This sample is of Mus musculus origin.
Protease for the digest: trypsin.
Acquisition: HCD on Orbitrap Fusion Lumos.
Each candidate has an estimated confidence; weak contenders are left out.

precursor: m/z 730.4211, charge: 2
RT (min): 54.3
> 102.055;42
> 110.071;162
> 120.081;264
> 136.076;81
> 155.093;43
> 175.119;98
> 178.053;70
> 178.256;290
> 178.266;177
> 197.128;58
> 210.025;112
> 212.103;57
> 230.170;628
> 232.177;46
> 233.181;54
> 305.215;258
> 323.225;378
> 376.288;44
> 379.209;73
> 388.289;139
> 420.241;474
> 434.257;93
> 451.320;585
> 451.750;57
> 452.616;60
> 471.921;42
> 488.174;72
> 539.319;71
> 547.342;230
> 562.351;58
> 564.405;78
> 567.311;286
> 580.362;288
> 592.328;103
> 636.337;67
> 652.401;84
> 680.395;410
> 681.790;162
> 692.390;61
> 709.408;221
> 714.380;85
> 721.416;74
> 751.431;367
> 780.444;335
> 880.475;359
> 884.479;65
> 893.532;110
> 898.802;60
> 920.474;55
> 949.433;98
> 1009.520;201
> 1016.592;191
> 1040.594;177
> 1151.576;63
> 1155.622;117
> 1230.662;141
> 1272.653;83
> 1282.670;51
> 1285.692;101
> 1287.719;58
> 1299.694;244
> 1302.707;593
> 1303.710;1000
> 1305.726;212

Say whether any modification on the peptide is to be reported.
Yes, specifically a TMTpro tag on the N-terminus and a TMTpro tag on K7.

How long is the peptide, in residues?
Its length is 7 residues.

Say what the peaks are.
451.320 is y1, 580.362 is y2, 709.408 is y3, 780.444 is y4, 893.532 is y5, 1040.594 is y6, 420.241 is b1, 567.311 is b2, 680.395 is b3, 751.431 is b4, 880.475 is b5, 1009.520 is b6, 562.351 is y2-H2O, 539.319 is a2, 652.401 is a3, 721.416 is p-H2O^2+, 102.055 is imm(E), 120.081 is imm(F), 305.215 is cleaved tag

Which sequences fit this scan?
(tmtpro)-DFLAEEK(tmtpro)
Match probability: 0.99